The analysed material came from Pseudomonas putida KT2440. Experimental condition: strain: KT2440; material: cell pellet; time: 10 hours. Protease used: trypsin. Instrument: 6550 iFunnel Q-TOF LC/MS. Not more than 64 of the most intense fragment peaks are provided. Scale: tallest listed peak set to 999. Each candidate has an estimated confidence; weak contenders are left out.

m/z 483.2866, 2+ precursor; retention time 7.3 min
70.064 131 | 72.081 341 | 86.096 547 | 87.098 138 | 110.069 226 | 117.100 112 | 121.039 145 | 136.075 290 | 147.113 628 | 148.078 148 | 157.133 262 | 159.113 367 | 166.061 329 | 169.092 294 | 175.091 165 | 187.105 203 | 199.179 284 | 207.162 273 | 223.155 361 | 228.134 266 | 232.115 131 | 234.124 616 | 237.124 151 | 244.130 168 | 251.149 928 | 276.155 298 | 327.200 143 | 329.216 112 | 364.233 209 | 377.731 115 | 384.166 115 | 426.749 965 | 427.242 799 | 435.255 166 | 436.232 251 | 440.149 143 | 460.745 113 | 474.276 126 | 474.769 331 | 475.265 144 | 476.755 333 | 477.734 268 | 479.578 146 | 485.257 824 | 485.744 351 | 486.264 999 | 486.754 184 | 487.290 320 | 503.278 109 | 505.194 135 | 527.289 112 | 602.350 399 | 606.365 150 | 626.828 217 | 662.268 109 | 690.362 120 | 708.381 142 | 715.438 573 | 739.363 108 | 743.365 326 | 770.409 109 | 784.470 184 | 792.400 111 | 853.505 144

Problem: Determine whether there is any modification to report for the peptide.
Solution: No, none to report.

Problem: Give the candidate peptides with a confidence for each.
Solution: IHIVNLEK
Confidence: 99%
Other candidates: none found

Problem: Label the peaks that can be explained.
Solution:
imm. V: 72.08
imm. L/I: 86.10
imm. H: 110.07
y_1: 147.11
a_2: 223.16
b_2: 251.15
y_2: 276.16
int(IVN): 327.20
b_3: 364.23
y_7(2+): 426.75
y_4: 503.28
y_5: 602.35
y_6: 715.44

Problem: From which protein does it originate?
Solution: Small ribosomal subunit protein uS2 (rpsB, Q88MI0), residues 38 to 45.

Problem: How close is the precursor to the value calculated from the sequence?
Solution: The mass error is -12.3 ppm, as the calculated m/z is 483.2926.